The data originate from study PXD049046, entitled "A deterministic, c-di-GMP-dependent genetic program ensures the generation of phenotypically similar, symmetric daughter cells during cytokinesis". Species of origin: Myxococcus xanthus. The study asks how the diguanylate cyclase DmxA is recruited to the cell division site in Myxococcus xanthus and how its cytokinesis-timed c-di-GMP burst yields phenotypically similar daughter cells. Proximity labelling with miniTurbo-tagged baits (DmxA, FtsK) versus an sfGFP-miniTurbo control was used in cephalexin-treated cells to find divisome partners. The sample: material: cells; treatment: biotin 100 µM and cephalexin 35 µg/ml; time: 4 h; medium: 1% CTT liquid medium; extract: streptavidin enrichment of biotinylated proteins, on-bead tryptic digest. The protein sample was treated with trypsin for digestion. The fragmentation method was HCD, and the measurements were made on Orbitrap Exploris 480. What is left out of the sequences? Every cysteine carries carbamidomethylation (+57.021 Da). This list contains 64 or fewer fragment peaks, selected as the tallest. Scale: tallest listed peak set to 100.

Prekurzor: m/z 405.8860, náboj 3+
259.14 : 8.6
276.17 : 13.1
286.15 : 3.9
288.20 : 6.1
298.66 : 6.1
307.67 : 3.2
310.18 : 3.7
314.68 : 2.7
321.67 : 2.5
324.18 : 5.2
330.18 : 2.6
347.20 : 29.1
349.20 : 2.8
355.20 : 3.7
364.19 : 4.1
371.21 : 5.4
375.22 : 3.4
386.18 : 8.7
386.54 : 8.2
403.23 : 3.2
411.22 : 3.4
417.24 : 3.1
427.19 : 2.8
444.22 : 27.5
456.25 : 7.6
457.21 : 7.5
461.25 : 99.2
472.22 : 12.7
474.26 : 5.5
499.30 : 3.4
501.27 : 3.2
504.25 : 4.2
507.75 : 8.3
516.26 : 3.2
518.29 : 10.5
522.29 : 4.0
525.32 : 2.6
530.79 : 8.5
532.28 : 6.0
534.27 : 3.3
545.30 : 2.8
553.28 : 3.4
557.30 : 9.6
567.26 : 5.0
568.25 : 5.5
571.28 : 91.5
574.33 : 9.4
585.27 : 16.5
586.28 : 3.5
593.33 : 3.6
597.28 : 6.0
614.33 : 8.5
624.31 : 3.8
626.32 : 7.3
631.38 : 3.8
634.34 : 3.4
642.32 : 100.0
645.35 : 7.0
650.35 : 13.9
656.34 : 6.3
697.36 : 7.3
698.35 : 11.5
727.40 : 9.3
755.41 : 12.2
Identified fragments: 276.17 (y2 +TR) | 347.20 (y3 +A) | 461.25 (y4 +N) | 574.33 (y5 +L) | 456.25 (b4) | 571.28 (b5 +D) | 286.15 (b5 2+) | 642.32 (b6 +A) | 321.67 (b6 2+) | 755.41 (b7 +L) | 259.14 (y2-NH3) | 330.18 (y3-NH3) | 444.22 (y4-NH3) | 557.30 (y5-NH3) | 314.68 (y6-NH3 2+) | 553.28 (b5-H2O) | 624.31 (b6-H2O) | 614.33 (a6)
Best match: ARVEDALNATR
Certainty: almost certain
Not ruled out: none
PTMs: none
Formula: C49H86N18O18
Calculated monoisotopic mass: 1214.6367 Da
Mass error: -0.5 ppm
Matched intensity: 62%
Cleavages seen: 6 of 10
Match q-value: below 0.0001
Source protein: Chaperonin GroEL 2 (groEL2, Q1D2S1)
Neutral mass: 1214.636 Da
Stretches of unproven order: A1-E4, T10-R11